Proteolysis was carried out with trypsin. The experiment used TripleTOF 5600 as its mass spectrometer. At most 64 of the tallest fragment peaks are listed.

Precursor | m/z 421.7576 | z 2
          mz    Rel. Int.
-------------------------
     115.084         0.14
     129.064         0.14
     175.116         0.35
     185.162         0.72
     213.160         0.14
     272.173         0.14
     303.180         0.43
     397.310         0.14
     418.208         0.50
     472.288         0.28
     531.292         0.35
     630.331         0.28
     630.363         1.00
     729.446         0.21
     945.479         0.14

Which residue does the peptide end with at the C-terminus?
R (arginine).

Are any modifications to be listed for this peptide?
No modification to report.

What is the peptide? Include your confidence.
IVVLDAGR - near certain, 99%

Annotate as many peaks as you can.
y3 (303.180); y4 (418.208); y5 (531.292); y6 (630.363); b2 (213.160)

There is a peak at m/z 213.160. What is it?
The ion b2 accounts for m/z 213.160: the first 2 residues (IV), charge 1+.